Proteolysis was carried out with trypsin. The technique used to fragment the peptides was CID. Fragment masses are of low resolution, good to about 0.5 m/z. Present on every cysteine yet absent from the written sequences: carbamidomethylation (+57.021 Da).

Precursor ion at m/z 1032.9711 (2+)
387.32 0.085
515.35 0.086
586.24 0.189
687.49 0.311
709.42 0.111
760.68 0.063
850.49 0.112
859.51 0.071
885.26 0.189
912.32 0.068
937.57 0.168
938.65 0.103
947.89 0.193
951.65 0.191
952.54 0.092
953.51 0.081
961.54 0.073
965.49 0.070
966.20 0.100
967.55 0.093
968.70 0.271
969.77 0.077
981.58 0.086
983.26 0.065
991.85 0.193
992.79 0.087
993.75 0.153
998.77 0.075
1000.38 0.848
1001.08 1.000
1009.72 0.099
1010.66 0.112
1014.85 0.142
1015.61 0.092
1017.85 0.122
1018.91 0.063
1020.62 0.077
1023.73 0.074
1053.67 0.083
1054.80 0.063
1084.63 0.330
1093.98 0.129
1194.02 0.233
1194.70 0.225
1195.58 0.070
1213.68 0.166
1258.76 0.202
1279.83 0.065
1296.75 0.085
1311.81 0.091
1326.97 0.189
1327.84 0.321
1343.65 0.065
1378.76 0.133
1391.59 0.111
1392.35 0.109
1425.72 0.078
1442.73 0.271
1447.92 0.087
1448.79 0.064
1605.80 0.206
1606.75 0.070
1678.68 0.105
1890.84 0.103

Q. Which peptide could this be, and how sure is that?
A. {"VAAW[Dioxidation]YDNEM[Oxidation]SYTAQLVR": "90%"}

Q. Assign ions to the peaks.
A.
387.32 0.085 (y3)
515.35 0.086 (y4)
586.24 0.189 (none)
687.49 0.311 (y6)
709.42 0.111 (none)
760.68 0.063 (none)
850.49 0.112 (y7)
859.51 0.071 (none)
885.26 0.189 (none)
912.32 0.068 (y14^2+)
937.57 0.168 (y8)
938.65 0.103 (y8 M+1)
947.89 0.193 (y15^2+)
951.65 0.191 (none)
952.54 0.092 (none)
953.51 0.081 (none)
961.54 0.073 (none)
965.49 0.070 (none)
966.20 0.100 (none)
967.55 0.093 (none)
968.70 0.271 (none)
969.77 0.077 (none)
981.58 0.086 (b8)
983.26 0.065 (none)
991.85 0.193 (none)
992.79 0.087 (none)
993.75 0.153 (none)
998.77 0.075 (none)
1000.38 0.848 (none)
1001.08 1.000 (none)
1009.72 0.099 (none)
1010.66 0.112 (none)
1014.85 0.142 (none)
1015.61 0.092 (none)
1017.85 0.122 (none)
1018.91 0.063 (none)
1020.62 0.077 (none)
1023.73 0.074 (none)
1053.67 0.083 (none)
1054.80 0.063 (none)
1084.63 0.330 (y9)
1093.98 0.129 (none)
1194.02 0.233 (none)
1194.70 0.225 (none)
1195.58 0.070 (none)
1213.68 0.166 (y10)
1258.76 0.202 (none)
1279.83 0.065 (none)
1296.75 0.085 (none)
1311.81 0.091 (none)
1326.97 0.189 (none)
1327.84 0.321 (y11)
1343.65 0.065 (none)
1378.76 0.133 (none)
1391.59 0.111 (none)
1392.35 0.109 (none)
1425.72 0.078 (y12-17)
1442.73 0.271 (y12)
1447.92 0.087 (none)
1448.79 0.064 (none)
1605.80 0.206 (y13)
1606.75 0.070 (y13 M+1)
1678.68 0.105 (b14)
1890.84 0.103 (b16)

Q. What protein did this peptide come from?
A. Glyceraldehyde-3-phosphate dehydrogenase (gapA, P0A038), residues 310 to 326; it is shared, with other genes numbering 3.

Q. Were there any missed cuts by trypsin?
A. None were missed.

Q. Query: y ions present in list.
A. y3, y4, y6, y7, y8, y9, y10, y11, y12, y13, y14 and y15.